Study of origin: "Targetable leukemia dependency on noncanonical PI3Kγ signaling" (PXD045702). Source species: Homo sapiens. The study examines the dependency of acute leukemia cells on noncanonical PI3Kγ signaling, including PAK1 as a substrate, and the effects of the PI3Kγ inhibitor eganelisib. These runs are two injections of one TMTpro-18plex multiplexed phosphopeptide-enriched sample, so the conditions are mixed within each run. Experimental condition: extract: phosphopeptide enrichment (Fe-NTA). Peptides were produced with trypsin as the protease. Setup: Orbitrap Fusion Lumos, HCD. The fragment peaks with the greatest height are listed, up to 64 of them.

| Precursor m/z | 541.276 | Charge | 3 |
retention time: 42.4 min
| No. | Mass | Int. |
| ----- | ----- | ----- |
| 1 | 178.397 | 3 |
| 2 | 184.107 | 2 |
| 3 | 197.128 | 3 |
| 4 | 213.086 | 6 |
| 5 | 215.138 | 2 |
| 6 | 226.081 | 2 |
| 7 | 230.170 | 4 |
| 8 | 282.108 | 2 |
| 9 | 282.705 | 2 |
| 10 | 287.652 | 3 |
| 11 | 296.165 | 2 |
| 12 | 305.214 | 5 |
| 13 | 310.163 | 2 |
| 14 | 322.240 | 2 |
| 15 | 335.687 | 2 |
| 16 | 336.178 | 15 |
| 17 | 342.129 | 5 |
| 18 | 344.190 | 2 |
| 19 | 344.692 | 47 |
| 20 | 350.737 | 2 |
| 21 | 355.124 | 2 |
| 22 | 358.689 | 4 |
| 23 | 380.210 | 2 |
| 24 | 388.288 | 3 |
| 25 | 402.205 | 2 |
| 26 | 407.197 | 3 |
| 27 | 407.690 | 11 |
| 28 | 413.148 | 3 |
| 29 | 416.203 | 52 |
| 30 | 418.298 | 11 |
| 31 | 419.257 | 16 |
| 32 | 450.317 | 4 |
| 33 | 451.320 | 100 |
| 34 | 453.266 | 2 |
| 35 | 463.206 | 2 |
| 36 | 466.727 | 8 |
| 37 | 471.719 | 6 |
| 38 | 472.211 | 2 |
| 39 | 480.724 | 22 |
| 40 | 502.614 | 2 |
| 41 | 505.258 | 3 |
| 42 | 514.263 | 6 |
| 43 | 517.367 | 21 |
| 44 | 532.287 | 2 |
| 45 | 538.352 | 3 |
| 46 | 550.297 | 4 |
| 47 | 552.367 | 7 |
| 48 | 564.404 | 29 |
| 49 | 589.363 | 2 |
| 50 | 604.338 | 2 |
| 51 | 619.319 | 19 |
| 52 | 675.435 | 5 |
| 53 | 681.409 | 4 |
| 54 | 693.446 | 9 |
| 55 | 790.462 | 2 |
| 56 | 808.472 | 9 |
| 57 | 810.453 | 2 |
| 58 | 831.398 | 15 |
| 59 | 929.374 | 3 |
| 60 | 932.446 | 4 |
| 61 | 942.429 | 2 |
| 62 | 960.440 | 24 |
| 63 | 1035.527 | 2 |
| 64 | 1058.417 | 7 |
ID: [TMTpro]-NMS[Phospho]PDEIK[TMTpro], 99%
Matched intensity: 48%
Protein match: SAP30-binding protein (SAP30BP, Q9UHR5)
Protein positions: 111-118
Organism: Homo sapiens
Observed mass: 1620.806 Da
Peak labels: y1 at 451.320, y2 at 564.404, y2 2+ at 282.705, y3 at 693.446, y4 at 808.472, y5 2+ at 453.266, b1 at 419.257, b2 at 550.297, b5 at 929.374, b6 at 1058.417, y3-H2O at 675.435, y4-H2O at 790.462, b2-H2O at 532.287, b3-H3PO4 at 619.319, b5-H3PO4 at 831.398, b6-H3PO4 at 960.440, internal-PD at 213.086, internal-PDE at 342.129, tag ion at 305.214